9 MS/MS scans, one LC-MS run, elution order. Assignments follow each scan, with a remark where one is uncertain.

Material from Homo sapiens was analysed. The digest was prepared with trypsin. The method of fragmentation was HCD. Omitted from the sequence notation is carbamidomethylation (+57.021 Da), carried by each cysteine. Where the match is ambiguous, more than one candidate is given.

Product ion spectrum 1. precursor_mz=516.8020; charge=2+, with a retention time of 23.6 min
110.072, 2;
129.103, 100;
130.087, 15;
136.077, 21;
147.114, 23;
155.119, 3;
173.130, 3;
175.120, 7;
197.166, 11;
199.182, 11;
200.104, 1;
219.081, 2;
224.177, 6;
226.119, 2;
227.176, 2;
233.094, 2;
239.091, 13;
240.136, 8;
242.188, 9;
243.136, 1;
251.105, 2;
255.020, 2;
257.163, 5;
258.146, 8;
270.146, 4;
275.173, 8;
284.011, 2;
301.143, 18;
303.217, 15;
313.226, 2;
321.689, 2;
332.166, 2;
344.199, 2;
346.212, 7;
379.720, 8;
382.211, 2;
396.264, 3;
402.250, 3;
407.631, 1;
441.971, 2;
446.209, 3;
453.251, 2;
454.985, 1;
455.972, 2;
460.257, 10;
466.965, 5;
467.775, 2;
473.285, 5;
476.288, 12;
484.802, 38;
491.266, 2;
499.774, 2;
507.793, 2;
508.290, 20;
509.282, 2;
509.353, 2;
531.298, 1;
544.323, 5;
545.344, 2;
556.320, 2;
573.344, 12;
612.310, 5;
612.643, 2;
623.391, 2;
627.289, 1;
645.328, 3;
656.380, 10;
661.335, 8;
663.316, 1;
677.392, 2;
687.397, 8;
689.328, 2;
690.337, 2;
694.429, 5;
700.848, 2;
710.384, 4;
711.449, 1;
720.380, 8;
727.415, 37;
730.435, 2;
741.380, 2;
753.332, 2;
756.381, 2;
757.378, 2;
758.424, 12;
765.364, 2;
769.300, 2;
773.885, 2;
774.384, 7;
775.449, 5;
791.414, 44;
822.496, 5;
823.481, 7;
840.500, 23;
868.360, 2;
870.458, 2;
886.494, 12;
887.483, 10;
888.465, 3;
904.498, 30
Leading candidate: KLAM[Oxidation]LNAQK [confident, 99%]
Identified fragments: y_1-H2O (129.103); y_1-NH3 (130.087); y_1 (147.114); b_2-H2O (224.177); b_2 (242.188); y_2-H2O (257.163); y_2-NH3 (258.146); y_2 (275.173); b_3 (313.226); internal LAM[Oxidation] (332.166); b_6++ (344.199); y_3 (346.212); b_7++ (379.720); b_4-CH4SO (396.264); internal AM[Oxidation]LN (446.209); b_4 (460.257); prec-CH4SO++ (484.802); prec-H2O++ (507.793); prec-NH3++ (508.290); b_5-NH3 (556.320); b_5 (573.344); b_6-CH4SO (623.391); y_6-CH4SO (656.380); b_6 (687.397); b_7-CH4SO (694.429); y_6 (720.380); y_7-CH4SO (727.415); a_7 (730.435); b_7 (758.424); y_7-NH3 (774.384); y_7 (791.414); y_8-CH4SO (840.500); b_8 (886.494); y_8-NH3 (887.483); y_8 (904.498)

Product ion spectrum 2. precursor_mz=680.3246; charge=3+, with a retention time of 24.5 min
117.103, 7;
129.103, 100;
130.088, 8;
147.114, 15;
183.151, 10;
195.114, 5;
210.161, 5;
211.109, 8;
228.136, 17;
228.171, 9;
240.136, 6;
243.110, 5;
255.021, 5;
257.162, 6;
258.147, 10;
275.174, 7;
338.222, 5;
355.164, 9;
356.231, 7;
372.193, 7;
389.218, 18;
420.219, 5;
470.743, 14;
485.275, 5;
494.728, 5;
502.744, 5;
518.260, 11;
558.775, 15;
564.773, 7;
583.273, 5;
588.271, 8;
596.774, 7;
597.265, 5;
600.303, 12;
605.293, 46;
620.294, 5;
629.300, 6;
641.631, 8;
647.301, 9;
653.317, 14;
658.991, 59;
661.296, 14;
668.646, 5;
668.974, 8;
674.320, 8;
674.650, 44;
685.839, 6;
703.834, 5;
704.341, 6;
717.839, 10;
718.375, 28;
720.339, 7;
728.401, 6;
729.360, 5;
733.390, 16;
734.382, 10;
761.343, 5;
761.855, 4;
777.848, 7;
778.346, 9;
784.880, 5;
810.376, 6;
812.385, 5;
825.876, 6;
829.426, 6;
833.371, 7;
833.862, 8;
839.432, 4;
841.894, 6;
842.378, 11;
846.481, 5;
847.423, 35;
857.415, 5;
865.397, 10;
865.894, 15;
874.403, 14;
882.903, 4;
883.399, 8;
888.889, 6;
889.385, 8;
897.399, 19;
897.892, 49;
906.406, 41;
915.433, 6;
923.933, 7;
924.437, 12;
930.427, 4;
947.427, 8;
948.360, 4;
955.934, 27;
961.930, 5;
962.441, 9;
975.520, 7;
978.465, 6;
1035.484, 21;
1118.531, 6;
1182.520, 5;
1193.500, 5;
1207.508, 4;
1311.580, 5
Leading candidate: VQEDKEMGM[Oxidation]EISENQKK [likely, 70%]; VQEDKEM[Oxidation]GMEISENQKK [unlikely, 20%]
The doubt is over which residue is modified.
Identified fragments under the best match: y_1-H2O (129.103); y_1-NH3 (130.088); y_1 (147.114); b_2-NH3 (211.109); b_2 (228.136); b_5-NH3 (583.273); b_5 (600.303); y_11-NH3++ (647.301); prec-CH4SO+++ (658.991); prec-H2O+++ (674.320); prec-NH3+++ (674.650); y_12++ (720.339); b_6 (729.360); y_6 (733.390); y_14-NH3++ (833.371); y_14++ (841.894); b_7-H2O (842.378); y_7 (846.481); y_15-H2O++ (897.399); y_15-NH3++ (897.892); y_15++ (906.406); y_16-NH3++ (961.930); y_8 (975.520); b_10 (1193.500)

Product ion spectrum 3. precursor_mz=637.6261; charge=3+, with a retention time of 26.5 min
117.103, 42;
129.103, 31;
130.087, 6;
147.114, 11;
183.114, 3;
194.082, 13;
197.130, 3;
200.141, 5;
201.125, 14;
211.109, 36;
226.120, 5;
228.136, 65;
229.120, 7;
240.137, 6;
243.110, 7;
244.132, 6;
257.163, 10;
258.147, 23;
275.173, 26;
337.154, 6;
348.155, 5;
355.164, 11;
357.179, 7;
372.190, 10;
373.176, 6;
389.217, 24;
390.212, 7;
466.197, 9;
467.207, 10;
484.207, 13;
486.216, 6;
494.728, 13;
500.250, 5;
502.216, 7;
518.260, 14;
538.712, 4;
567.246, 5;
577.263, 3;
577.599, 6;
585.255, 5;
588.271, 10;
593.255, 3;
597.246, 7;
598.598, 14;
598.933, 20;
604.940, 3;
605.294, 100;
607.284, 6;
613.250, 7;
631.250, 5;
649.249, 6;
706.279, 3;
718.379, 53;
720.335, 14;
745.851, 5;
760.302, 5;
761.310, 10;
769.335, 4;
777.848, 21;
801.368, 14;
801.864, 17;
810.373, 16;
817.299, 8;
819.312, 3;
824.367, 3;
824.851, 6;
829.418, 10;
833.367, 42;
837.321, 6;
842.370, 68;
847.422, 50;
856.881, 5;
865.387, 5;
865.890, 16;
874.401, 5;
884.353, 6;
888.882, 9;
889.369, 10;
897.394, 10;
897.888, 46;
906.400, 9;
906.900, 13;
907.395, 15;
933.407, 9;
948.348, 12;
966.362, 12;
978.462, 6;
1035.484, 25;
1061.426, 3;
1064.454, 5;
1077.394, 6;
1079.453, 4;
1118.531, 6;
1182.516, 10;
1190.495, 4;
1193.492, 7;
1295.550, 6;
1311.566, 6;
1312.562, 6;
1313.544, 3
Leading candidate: VQEDKEM[Oxidation]GMEISENQK [confident, 99%]
Identified fragments: y_1-H2O (129.103); y_1-NH3 (130.087); y_1 (147.114); internal IS-H2O (183.114); a_2 (200.141); internal IS (201.125); b_2-NH3 (211.109); b_2 (228.136); internal NQ (243.110); internal DK (244.132); y_2-H2O (257.163); y_2-NH3 (258.147); y_2 (275.173); internal EDK-H2O (355.164); b_3 (357.179); y_3-NH3 (372.190); internal EDK (373.176); y_3 (389.217); b_8++ (467.207); y_4-H2O (500.250); internal EDKE (502.216); y_4 (518.260); y_5-NH3 (588.271); b_10++ (597.246); y_5 (605.294); y_6 (718.379); y_12++ (720.335); y_13-CH4SO++ (745.851); y_13-NH3++ (769.335); y_13++ (777.848); y_14-CH4SO++ (810.373); y_7-H2O (829.418); y_14-H2O++ (833.367); y_14++ (842.370); y_7 (847.422); y_15-CH4SO++ (874.401); y_15-H2O++ (897.394); y_15-NH3++ (897.888); y_15++ (906.400); y_15++ isotope (906.900); y_15++ 2nd isotope (907.395); b_8 (933.407); y_8 (978.462); y_9 (1035.484); b_9 (1064.454); y_10 (1182.516); b_10 (1193.492); y_11 (1311.566); y_11 isotope (1312.562)

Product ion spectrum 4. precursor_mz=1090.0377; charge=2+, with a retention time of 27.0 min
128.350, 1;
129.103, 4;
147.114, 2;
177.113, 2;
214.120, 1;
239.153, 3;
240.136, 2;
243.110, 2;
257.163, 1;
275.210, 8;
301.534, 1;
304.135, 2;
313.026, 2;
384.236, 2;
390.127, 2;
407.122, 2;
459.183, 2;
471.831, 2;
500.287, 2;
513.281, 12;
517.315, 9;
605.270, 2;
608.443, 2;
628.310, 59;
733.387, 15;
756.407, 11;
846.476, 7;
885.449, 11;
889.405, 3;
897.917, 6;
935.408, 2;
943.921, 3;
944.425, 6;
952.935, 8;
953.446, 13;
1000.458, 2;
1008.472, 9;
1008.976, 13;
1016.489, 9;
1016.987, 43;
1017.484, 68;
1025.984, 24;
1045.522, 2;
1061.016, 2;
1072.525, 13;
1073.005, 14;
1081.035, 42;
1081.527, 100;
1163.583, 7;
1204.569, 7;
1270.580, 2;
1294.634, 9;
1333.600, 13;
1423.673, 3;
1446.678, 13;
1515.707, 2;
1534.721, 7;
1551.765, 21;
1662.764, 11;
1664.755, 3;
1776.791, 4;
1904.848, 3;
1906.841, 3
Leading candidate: RVQEDKEMGMEISENQKK [confident, 99%]
Identified fragments: y_1-H2O (129.103); y_1 (147.114); b_2-NH3 (239.153); internal NQ (243.110); internal QK (257.163); y_2 (275.210); b_3 (384.236); y_4-NH3 (500.287); b_4 (513.281); y_4 (517.315); b_5 (628.310); y_6 (733.387); b_6 (756.407); y_7 (846.476); b_7 (885.449); b_16-H2O++ (943.921); b_16-NH3++ (944.425); b_16++ (952.935); y_16-H2O++ (953.446); b_17-NH3++ (1008.472); b_17-NH3++ isotope (1008.976); b_8 (1016.489); b_17++ (1016.987); b_17++ isotope (1017.484); prec-H2O++ (1081.035); prec-NH3++ (1081.527); y_10 (1163.583); b_10 (1204.569); y_11 (1294.634); b_11 (1333.600); y_12 (1423.673); b_12 (1446.678); b_13-H2O (1515.707); y_13-NH3 (1534.721); y_13 (1551.765); b_14 (1662.764); b_15 (1776.791); b_16 (1904.848)

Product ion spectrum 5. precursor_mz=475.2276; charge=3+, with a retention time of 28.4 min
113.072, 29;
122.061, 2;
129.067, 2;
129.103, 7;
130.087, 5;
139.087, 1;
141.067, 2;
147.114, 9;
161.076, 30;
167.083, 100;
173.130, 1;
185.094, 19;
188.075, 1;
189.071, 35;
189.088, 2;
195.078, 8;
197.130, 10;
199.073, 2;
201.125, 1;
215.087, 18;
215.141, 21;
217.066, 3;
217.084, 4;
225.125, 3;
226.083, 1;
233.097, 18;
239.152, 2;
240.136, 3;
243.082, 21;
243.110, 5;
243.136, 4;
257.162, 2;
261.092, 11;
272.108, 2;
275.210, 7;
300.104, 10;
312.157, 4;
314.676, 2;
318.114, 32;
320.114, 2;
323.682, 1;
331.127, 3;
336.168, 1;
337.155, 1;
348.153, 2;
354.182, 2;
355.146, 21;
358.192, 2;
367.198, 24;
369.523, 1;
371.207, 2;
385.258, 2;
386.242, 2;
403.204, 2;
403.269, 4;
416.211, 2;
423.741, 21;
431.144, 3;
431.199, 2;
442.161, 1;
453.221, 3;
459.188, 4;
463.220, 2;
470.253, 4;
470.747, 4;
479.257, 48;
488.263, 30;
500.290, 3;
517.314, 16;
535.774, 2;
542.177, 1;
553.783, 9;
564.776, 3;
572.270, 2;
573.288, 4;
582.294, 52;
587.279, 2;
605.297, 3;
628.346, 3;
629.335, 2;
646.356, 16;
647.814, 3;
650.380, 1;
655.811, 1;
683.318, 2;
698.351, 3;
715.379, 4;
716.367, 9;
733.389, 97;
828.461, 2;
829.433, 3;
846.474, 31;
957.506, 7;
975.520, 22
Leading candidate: EMGMEISENQKK [confident, 99%]
Identified fragments: y_1-H2O (129.103); y_1-NH3 (130.087); y_1 (147.114); internal MG-CO (161.076); internal IS-CO (173.130); internal MG (189.071); internal SE-CO (189.088); internal SE-H2O (199.073); internal IS (201.125); internal EI-CO (215.141); internal SE (217.084); internal EI-H2O (225.125); a_2 (233.097); b_2-H2O (243.082); internal NQ (243.110); internal EI (243.136); internal QK (257.162); b_2 (261.092); y_2 (275.210); b_3-H2O (300.104); y_5-H2O++ (314.676); b_3 (318.114); internal MGM (320.114); y_5++ (323.682); internal SEN (331.127); y_6-H2O++ (358.192); y_6++ (367.198); y_9+++ (369.523); internal NQK (371.207); y_3-H2O (385.258); y_3-NH3 (386.242); y_3 (403.269); y_7++ (423.741); b_4-H2O (431.144); internal GMEI (431.199); internal SENQ (459.188); y_8-H2O++ (479.257); y_8++ (488.263); y_4-NH3 (500.290); y_4 (517.314); y_9++ (553.783); y_10-H2O++ (573.288); y_10++ (582.294); y_5-H2O (628.346); y_5-NH3 (629.335); y_5 (646.356); y_11++ (647.814); y_6-H2O (715.379); y_6-NH3 (716.367); y_6 (733.389); y_7-H2O (828.461); y_7 (846.474); y_8-H2O (957.506); y_8 (975.520)

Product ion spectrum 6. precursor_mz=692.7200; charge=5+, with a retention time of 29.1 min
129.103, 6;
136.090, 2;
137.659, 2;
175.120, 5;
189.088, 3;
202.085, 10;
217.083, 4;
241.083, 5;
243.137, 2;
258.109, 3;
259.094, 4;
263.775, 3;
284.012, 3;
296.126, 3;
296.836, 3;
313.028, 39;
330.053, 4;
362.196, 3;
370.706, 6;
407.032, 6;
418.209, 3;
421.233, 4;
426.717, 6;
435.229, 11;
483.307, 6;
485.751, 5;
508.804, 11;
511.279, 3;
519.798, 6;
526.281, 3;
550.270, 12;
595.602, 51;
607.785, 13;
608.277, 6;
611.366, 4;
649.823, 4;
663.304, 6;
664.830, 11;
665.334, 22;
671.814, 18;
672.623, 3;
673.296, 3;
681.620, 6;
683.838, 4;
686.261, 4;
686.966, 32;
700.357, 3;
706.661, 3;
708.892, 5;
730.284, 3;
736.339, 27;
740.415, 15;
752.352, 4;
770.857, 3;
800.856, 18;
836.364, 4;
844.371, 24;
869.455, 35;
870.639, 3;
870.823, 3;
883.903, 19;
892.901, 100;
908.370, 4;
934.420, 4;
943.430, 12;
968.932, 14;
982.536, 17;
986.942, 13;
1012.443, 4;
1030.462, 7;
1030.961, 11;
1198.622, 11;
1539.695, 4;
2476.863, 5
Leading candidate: LRVNQEELSEN[Deamidated]SSSTPSEEQDEEASQSRHR [probable, 85%]; LRVNQEELSENSSSTPSEEQDEEASQSRHR with an M+1 precursor [unlikely, 15%]
A deamidated peptide is hard to tell from a heavier isotope of the unmodified one.
Identified fragments under the best match: y_1 (175.120); internal ST (189.088); internal SE (217.083); internal EE-H2O (241.083); internal EL (243.137); internal QE (258.109); internal EE (259.094); b_6-NH3++ (362.196); b_6++ (370.706); y_7++ (421.233); b_7-NH3++ (426.717); b_7++ (435.229); b_4 (483.307); y_8++ (485.751); b_9-H2O++ (526.281); y_9++ (550.270); y_15+++ (595.602); y_10++ (607.785); b_5 (611.366); y_11-NH3++ (663.304); y_11++ (671.814); y_12++ (736.339); b_6 (740.415); y_13++ (800.856); y_14++ (844.371); b_7 (869.455); y_15-H2O++ (883.903); y_15++ (892.901); y_16-H2O++ (934.420); y_16++ (943.430); b_8 (982.536); y_17++ (986.942); y_18++ (1030.462); y_18++ isotope (1030.961); b_10 (1198.622)

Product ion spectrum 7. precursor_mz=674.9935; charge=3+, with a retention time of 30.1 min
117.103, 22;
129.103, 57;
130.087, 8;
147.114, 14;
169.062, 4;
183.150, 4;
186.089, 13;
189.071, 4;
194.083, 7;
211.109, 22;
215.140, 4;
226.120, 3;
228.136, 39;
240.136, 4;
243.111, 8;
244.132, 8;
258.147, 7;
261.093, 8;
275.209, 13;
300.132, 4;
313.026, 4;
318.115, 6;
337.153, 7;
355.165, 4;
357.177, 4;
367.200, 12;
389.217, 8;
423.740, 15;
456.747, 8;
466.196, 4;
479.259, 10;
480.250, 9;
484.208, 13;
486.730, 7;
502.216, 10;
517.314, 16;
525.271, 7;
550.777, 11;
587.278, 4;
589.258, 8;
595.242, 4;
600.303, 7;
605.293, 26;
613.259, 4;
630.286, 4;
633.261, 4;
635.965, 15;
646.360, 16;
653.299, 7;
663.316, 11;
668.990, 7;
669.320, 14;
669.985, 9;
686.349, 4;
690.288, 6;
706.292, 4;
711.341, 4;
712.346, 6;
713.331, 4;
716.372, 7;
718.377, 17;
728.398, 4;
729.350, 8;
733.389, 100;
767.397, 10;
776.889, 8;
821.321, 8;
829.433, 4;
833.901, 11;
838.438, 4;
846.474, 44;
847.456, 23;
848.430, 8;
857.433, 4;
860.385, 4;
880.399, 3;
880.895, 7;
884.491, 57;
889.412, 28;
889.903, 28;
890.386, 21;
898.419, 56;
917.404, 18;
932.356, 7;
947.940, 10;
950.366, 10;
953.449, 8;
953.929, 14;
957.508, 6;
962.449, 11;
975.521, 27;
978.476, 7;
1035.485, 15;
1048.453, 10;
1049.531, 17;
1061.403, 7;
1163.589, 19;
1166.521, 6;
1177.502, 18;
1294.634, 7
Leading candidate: VQEDKEMGMEISENQKK [confident, 99%]
Identified fragments: y_1-H2O (129.103); y_1-NH3 (130.087); y_1 (147.114); internal MG (189.071); b_2-NH3 (211.109); b_2 (228.136); internal KE-H2O (240.136); internal NQ (243.111); internal DK (244.132); internal KE (258.147); internal EM (261.093); y_2 (275.209); internal EMG (318.115); b_3 (357.177); y_6++ (367.200); y_7++ (423.740); y_8-H2O++ (479.259); internal EDKE (502.216); y_4 (517.314); b_10++ (589.258); b_5 (600.303); y_5 (646.360); prec-H2O+++ (668.990); prec-NH3+++ (669.320); b_6-H2O (711.341); y_12++ (712.346); y_6-NH3 (716.372); b_6 (729.350); y_6 (733.389); y_7-NH3 (829.433); y_14++ (833.901); y_7 (846.474); b_7 (860.385); y_15-H2O++ (889.412); y_15-NH3++ (889.903); y_15++ (898.419); b_8 (917.404); y_16-H2O++ (953.449); y_16-NH3++ (953.929); y_8-H2O (957.508); y_16++ (962.449); y_8 (975.521); b_9 (1048.453); y_10 (1163.589); b_10 (1177.502); y_11 (1294.634)

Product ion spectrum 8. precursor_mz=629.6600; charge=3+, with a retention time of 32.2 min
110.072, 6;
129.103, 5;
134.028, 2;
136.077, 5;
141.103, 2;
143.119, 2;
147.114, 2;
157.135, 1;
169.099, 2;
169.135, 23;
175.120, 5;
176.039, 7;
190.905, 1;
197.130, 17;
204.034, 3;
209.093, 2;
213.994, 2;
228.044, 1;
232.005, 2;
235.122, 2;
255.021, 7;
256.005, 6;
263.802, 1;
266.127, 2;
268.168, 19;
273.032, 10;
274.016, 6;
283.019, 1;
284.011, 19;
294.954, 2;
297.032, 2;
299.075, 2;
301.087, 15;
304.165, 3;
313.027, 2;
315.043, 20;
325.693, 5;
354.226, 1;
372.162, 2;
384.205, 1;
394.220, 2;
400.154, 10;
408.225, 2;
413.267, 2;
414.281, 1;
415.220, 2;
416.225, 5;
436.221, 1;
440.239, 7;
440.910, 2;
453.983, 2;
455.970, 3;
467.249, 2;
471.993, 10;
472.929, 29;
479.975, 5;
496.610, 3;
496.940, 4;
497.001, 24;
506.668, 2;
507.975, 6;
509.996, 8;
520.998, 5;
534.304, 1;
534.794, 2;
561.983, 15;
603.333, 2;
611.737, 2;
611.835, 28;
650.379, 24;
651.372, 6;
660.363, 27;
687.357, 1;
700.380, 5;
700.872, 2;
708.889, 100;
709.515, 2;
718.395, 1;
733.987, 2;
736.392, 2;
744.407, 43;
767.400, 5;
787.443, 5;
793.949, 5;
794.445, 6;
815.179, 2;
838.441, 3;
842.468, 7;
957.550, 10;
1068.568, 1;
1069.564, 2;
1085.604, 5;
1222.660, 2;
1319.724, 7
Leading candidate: [Carbamyl]-CPVAPPHQGLHPIHQR [confident, 99%]
Identified fragments: H immonium (110.072); internal AP-CO (141.103); internal AP (169.099); internal PV-CO (169.135); y_1 (175.120); internal PV (197.130); internal PH (235.122); internal HQ (266.127); internal PVA (268.168); y_5++ (325.693); y_6++ (394.220); y_3 (440.239); y_13+++ (496.610); y_13+++ isotope (496.940); y_9-NH3++ (534.794); y_15+++ (561.983); y_10++ (611.835); y_5 (650.379); y_11++ (660.363); y_12-NH3++ (700.380); y_12++ (708.889); y_13++ (744.407); y_6 (787.443); y_14++ (793.949); y_14++ isotope (794.445); y_15++ (842.468); y_8 (957.550); y_9-NH3 (1068.568); y_9-NH3 isotope (1069.564); y_9 (1085.604); y_10 (1222.660); y_11 (1319.724)

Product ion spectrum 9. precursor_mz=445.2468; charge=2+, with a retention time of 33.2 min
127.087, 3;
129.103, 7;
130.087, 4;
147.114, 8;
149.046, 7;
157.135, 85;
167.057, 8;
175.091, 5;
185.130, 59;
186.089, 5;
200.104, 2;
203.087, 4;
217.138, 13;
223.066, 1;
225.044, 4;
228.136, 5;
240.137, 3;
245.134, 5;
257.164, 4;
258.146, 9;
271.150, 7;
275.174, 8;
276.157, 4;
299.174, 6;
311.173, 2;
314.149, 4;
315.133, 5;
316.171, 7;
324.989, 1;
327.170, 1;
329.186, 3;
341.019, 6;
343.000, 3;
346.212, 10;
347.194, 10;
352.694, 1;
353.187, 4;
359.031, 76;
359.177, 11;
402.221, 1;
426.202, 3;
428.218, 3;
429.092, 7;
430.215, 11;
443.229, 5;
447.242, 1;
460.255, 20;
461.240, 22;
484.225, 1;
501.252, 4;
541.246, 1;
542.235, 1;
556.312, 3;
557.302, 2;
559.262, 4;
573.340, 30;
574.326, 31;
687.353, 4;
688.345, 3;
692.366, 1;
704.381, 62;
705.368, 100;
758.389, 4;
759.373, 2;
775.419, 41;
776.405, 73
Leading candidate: LAMLN[Deamidated]AQK [probable, 95%]
Identified fragments: y_1-H2O (129.103); y_1-NH3 (130.087); y_1 (147.114); a_2 (157.135); internal AM-CO (175.091); b_2 (185.130); internal AQ (200.104); internal AM (203.087); internal ML-CO (217.138); internal ML (245.134); y_2-H2O (257.164); y_2-NH3 (258.146); y_2 (275.174); internal N[Deamidated]AQ (315.133); b_3 (316.171); y_3-NH3 (329.186); y_3 (346.212); y_6++ (353.187); internal LN[Deamidated]AQ (428.218); y_4-H2O (443.229); y_4 (461.240); y_5-NH3 (557.302); y_5 (574.326); y_6-NH3 (688.345); y_6 (705.368); y_7-NH3 (759.373); y_7 (776.405)